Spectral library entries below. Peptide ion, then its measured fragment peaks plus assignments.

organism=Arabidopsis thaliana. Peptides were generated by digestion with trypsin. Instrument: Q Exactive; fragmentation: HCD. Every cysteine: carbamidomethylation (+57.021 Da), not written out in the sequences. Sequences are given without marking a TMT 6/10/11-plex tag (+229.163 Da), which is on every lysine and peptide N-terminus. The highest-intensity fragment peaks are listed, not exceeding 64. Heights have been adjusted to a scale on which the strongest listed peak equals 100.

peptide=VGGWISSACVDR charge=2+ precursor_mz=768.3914
230.169,100 [tag ion]
175.118,67 [y1]
1378.658,46
1207.543,39 [y11]
301.243,30 [a1]
329.237,23 [b1]
629.356,21 [b4]
736.413,20
1377.671,19
1361.665,16 [b11]
226.733,15
742.442,14 [b5]
601.360,14 [a4]
376.273,14
248.179,13
794.333,13 [y7]
1306.609,11
133.042,11 [immonium C(cam)]
829.472,11 [b6]
759.392,10 [prec-H2O++]
158.091,10 [y1-NH3]
562.314,10
466.291,10
110.071,9
1362.638,9
443.278,9 [b3]
226.702,9
112.086,9 [immonium R-NH3]
916.495,8 [b7]
188.159,8
773.411,8
907.422,8 [y8]
212.102,8
136.075,7
1119.572,7 [a9]
987.533,7 [b8]
233.126,7
1150.501,7 [y10]
1147.571,6 [b9]
386.260,6 [b2]
795.348,6 [y7 isotope]
714.453,6 [a5]
273.117,6 [y2-NH3]
898.494,5 [b7-H2O]
169.097,5
693.397,5
175.155,5
232.109,5
290.146,5 [y2]
1314.667,5
141.102,5
695.366,4
365.238,4
723.375,4
717.904,4
1079.580,4
532.217,4 [y4-NH3]
721.338,4
116.070,4
1151.537,4
899.468,4
620.273,4 [y5]
176.120,4 [y1 isotope]
228.097,4
Estimated confidence: 0.99

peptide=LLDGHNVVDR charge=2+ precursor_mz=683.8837
230.169,100 [tag ion]
175.118,49 [y1]
796.400,39 [y7]
248.180,37
1209.624,31
440.246,30 [b6++]
1210.644,30
226.713,29
651.879,29
343.251,27 [b1]
376.275,25
571.362,23 [b3]
110.071,22 [immonium H]
877.535,18
313.231,17
491.240,15
315.258,13 [a1]
138.055,13
1024.513,12 [y9]
136.075,12
1192.642,12 [b9]
1208.644,11
172.107,10
383.221,10 [b5++]
489.781,10 [b7++]
317.202,9
829.452,9
1137.590,8
675.377,8 [prec-NH3++]
188.159,8
884.476,7
463.246,7
176.159,7
369.226,7
539.336,7
475.785,7
701.380,7
158.092,7 [y1-NH3]
456.338,6 [b2]
173.148,6
175.155,6
457.330,6
1138.614,6
628.385,6 [b4]
727.417,6
879.479,6 [b6]
277.697,6
729.911,5
673.379,5
133.041,5
112.086,5 [immonium R-NH3]
141.103,5
1146.594,5
226.744,5
667.392,5
1191.609,5
204.132,5
551.219,5
691.384,5
802.942,5
327.229,4
326.735,4
1163.651,4
817.457,4
Estimated confidence: 0.99

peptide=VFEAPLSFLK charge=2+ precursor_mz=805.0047
230.173,100 [tag ion]
605.359,63 [b3]
376.281,53 [y1]
933.611,50 [y6]
329.243,45 [b1]
676.396,41 [b4]
301.248,36 [a1]
120.082,33 [immonium F]
723.470,23 [y4]
476.313,22 [b2]
489.367,19 [y2]
1452.882,18
577.364,17 [a3]
1004.647,16 [y7]
159.094,16
1280.753,14 [y9]
636.438,13 [y3]
1451.874,12
226.727,12
973.568,10 [b7]
945.447,9
648.407,8 [a4]
886.535,8 [b6]
1455.904,8
1133.698,7 [y8]
592.362,7
773.456,7 [b5]
691.426,6
175.159,6
819.439,6
955.558,6 [b7-H2O]
173.152,6
183.152,6 [int PL-CO]
974.588,6 [b7 isotope]
1102.644,5
188.162,5
1167.598,5
298.181,5 [int PLS]
448.319,5 [a2]
1233.736,5 [b9]
1450.885,5
211.148,5 [int PL]
836.555,5 [y5]
1120.638,5 [b8]
747.407,4
731.410,4
776.482,4
1092.547,4
475.351,4
227.106,4
1380.846,3
590.327,3
186.156,3
858.540,3 [a6]
280.170,3 [int PLS-H2O]
915.602,3 [y6-H2O]
1379.839,3
427.242,3
445.252,3 [int PLSF]
779.492,3
248.184,3
796.503,3
343.259,3
143.120,3
Estimated confidence: 0.99